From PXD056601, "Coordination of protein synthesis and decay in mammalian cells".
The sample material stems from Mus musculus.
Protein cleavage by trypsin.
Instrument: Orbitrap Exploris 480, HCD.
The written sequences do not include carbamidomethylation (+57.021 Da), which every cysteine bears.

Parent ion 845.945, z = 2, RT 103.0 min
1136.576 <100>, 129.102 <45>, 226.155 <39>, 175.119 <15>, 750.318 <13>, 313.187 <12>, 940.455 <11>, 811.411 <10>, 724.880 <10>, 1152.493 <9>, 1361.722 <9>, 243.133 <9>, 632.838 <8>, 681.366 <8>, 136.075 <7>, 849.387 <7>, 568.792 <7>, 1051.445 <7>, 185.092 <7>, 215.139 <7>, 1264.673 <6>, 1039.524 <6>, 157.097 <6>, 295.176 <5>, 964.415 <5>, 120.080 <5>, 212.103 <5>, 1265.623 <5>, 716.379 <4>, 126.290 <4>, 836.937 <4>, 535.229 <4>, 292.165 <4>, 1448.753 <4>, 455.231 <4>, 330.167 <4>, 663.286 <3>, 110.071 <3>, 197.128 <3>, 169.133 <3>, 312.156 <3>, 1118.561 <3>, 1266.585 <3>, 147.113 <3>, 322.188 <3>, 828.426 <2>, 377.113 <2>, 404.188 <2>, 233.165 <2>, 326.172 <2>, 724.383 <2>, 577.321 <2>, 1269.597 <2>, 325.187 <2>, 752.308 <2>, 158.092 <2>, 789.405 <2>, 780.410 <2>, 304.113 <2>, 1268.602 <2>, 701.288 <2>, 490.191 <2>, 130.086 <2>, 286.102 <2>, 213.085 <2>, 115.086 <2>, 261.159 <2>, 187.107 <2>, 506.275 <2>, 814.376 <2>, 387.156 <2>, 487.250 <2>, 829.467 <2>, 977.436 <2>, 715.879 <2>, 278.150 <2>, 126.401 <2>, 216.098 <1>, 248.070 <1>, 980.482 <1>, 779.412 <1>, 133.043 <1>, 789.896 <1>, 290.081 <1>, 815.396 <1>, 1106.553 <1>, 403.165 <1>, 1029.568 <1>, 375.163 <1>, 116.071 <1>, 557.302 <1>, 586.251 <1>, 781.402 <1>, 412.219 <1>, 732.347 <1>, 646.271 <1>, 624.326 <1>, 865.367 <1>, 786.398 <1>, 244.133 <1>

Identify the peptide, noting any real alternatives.
LESPKPVESFASMLR
Confidence: 0.99

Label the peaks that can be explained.
120.080: imm F
157.097: SP-CO internal
158.092: y1-NH3
169.133: PV-CO internal
175.119: y1
185.092: SP internal
197.128: PV internal
215.139: a2
226.155: PK internal
243.133: b2
295.176: SPK-H2O internal
312.156: b3-H2O
313.187: SPK internal
326.172: PVE internal
330.167: b3
506.275: y4
568.792: y10^2+
624.326: y11-NH3^2+
632.838: y11^2+
681.366: y12^2+
715.879: y13-H2O^2+
724.383: y6
724.880: y13^2+
789.405: y14^2+
811.411: y7
836.937: precursor-H2O^2+
940.455: y8
1039.524: y9
1118.561: y10-H2O
1136.576: y10
1264.673: y11
1361.722: y12
1448.753: y13
Apparently also in the isolation window: YKYPNISCELLTSDVSQMNDR/3 at m/z 845.06, with b2 292.165, y3 404.188, b3 455.231, y4 535.229, y5 663.286, y6 750.318, b6 779.412, y7 849.387, y8 964.415, y9 1051.445, y10 1152.493, b10 1268.602